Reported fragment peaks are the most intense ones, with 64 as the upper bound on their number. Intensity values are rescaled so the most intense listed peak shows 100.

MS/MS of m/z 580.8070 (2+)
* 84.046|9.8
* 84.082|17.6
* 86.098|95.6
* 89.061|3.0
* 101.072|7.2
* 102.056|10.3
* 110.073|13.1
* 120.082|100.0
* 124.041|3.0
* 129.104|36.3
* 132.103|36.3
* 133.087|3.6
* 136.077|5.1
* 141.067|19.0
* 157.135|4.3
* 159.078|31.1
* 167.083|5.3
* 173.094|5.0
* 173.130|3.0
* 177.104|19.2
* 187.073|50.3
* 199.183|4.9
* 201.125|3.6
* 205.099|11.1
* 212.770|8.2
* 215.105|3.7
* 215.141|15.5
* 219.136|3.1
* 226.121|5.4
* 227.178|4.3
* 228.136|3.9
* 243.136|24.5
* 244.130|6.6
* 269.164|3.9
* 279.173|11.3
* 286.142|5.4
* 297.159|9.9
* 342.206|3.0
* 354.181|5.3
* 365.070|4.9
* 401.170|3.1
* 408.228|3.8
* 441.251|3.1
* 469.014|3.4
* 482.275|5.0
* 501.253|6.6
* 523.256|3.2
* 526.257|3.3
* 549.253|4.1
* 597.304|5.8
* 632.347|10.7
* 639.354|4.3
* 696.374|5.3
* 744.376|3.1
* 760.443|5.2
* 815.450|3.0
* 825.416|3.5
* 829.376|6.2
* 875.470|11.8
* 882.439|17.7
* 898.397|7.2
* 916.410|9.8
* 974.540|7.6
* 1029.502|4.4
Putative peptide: GEVDKPAQGFL (0.99)
Molecular formula: C52H81N13O17; Bonds covered: 7 of 10
Fragment ions: imm E-H2O 84.046, imm K-NH3 84.082, imm L/I 86.098, imm Q 101.072, imm E 102.056, imm F 120.082, y1 132.103, a2 159.078, int. GF-CO 177.104, b2 187.073, int. GF 205.099, int. VD 215.105, int. DK 244.130, y2 279.173, b3 286.142, int. PAQ 297.159, int. PAQG 354.181, b4 401.170, int. PAQGF 501.253, y6 632.347, y7 760.443, b8 825.416, y8 875.470, b9 882.439, y9 974.540, b10 1029.502

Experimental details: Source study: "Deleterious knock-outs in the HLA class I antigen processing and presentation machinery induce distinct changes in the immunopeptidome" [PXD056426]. Taxonomy: Homo sapiens. Sample conditions: strain: HAP1; material: cultured cells; extract: HLA class I immunopeptides (W6/32 immunoprecipitation). These peptides were analyzed without prior protease digestion. Instrument = Q Exactive HF; fragmentation = HCD.